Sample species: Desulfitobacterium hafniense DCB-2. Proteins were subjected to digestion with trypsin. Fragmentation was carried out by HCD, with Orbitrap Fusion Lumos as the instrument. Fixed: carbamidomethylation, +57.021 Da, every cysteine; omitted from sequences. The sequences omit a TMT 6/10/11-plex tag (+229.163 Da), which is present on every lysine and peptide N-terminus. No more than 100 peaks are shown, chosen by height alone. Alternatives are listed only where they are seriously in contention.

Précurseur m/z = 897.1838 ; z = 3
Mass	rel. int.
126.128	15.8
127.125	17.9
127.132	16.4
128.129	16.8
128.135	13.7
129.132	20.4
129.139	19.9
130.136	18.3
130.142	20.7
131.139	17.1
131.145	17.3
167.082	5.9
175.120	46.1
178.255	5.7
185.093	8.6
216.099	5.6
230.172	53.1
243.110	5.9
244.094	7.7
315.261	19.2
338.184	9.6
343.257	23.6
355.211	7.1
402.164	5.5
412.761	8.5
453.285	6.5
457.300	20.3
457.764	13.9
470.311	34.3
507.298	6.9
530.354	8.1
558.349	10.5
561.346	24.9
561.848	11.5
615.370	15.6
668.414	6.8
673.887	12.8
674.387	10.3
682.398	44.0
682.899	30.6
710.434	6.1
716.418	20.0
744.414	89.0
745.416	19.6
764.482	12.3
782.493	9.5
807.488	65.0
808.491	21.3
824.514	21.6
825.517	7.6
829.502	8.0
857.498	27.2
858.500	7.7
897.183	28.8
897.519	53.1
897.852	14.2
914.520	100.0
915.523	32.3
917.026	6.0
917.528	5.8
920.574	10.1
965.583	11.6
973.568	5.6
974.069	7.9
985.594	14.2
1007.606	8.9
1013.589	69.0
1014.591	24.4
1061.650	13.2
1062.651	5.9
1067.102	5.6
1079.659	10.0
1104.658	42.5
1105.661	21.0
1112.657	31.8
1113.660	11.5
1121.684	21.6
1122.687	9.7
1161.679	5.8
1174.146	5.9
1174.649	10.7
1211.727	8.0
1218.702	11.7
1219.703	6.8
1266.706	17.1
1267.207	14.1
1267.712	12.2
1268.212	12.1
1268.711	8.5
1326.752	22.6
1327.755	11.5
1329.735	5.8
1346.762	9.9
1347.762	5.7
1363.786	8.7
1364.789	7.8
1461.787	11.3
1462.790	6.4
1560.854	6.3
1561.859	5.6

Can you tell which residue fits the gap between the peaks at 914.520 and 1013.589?
The spacing comes out at 99.069. That corresponds to valine (V), residue mass 99.068.

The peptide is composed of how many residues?
Residue count: 23.

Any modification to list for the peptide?
No reportable modification.

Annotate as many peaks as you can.
175.120: y1 +R
470.311: y4 +PVV
824.514: y7 +PTR
412.761: y7++
1121.684: y10 +PSI
561.346: y10++
1363.786: y12 +QN
682.398: y12++
917.026: y17++
973.568: y18++ +I
1174.146: y22++
343.257: b1 +L
457.300: b2 +N
558.349: b3 +T
615.370: b4 +G
744.414: b5 +E
857.498: b6 +I
914.520: b7 +G
1013.589: b8 +V
1112.657: b9 +V
1211.727: b10 +V
1326.752: b11 +D
453.285: y4-NH3
710.434: y6-NH3
807.488: y7-NH3
920.574: y8-NH3
1007.606: y9-NH3
1104.658: y10-NH3
1218.702: y11-NH3
1346.762: y12-NH3
673.887: y12-NH3++
1461.787: y13-NH3
1560.854: y14-NH3
315.261: a1
530.354: a3
716.418: a5
829.502: a6
985.594: a8
897.183: p+++
167.082: internal PS-H2O
185.093: internal PS
216.099: internal NT
243.110: internal QN
244.094: internal DQ
355.211: internal PTR
402.164: internal NTGE
230.172: cleaved tag
126.128: reporter ion
127.125: reporter ion
127.132: reporter ion
128.129: reporter ion
128.135: reporter ion
129.132: reporter ion
129.139: reporter ion
130.136: reporter ion
130.142: reporter ion
131.139: reporter ion
131.145: reporter ion
561.848: y10++ iso1
674.387: y12-NH3++ iso1
682.899: y12++ iso1
745.416: b5 iso1
808.491: y7-NH3 iso1
825.517: y7 iso1
858.500: b6 iso1
897.519: p+++ iso1
897.852: p+++ iso2
915.523: b7 iso1
917.528: y17++ iso1
974.069: y18++ iso1
1014.591: b8 iso1
1105.661: y10-NH3 iso1
1113.660: b9 iso1
1122.687: y10 iso1
1174.649: y22++ iso1
1219.703: y11-NH3 iso1
1327.755: b11 iso1
1347.762: y12-NH3 iso1
1364.789: y12 iso1
1462.790: y13-NH3 iso1
1561.859: y14-NH3 iso1

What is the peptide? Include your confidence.
1. LNTGEIGVVVDQNPSIPTRPVVR	99%

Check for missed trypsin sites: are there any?
No site was missed.